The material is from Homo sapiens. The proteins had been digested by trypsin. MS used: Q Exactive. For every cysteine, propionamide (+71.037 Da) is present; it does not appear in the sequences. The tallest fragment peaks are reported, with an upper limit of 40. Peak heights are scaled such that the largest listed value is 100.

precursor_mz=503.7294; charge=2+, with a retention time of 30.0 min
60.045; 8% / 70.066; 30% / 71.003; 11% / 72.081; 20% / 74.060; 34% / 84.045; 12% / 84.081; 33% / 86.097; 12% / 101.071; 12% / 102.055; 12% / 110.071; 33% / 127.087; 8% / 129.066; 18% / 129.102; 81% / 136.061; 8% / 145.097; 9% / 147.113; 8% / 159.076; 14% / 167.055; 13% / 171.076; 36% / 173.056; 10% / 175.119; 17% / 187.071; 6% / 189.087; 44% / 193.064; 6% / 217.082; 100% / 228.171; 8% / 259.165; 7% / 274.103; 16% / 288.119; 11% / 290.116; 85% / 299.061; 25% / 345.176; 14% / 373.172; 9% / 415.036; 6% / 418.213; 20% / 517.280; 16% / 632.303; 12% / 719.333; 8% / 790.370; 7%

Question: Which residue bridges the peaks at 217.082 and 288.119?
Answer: Spacing 71.037 -> alanine (A), residue mass 71.037.

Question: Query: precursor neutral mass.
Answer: 1005.444 Da. Working: subtract the proton mass 1.00728 from the m/z, then multiply by 2.

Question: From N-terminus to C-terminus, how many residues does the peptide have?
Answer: Number of residues: 9.

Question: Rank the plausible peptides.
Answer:
1. TDASDVKPC, probability 99%

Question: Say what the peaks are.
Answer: imm(S) (60.045) | imm(P) (70.066) | imm(V) (72.081) | a1 (74.060) | imm(K-NH3) (84.081) | int AS (159.076) | int DA (187.071) | a2 (189.087) | y1 (193.064) | b2 (217.082) | int VK (228.171) | int DAS (274.103) | b3 (288.119) | y2 (290.116) | int ASDV (373.172) | y3 (418.213) | y4 (517.280) | y5 (632.303) | y6 (719.333) | y7 (790.370)

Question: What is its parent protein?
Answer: Beta-2-glycoprotein 1 (APOH, P02749), residues 337 to 345.

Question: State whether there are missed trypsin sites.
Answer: No missed cleavages.